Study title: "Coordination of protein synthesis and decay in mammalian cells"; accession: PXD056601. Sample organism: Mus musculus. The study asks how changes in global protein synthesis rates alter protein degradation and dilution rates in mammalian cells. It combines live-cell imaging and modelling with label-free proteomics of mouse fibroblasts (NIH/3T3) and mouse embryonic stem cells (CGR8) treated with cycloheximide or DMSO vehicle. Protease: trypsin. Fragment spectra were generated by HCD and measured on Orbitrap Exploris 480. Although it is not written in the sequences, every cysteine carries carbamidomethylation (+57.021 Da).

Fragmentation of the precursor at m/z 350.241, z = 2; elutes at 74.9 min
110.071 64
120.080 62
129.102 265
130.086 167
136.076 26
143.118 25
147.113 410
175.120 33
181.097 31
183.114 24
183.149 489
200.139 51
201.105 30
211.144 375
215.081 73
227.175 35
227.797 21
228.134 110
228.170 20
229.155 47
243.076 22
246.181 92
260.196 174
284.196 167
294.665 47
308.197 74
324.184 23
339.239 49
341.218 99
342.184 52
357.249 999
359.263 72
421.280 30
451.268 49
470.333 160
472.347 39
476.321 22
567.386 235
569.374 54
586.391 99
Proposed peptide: LGGIVLK - almost certain
Modifications: none
Molecular formula: C33H62N8O8
Monoisotopic mass: 698.4691 Da
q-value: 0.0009
Protein's organism: Mus musculus
Residues the ladder does not order: none
Assignments:
- y1-H2O, 129.102
- y1-NH3, 130.086
- a2, 143.118
- y1, 147.113
- a3, 200.139
- b3, 228.134
- y2, 260.196
- b4, 341.218
- y3, 359.263
- y4, 472.347
- y6, 586.391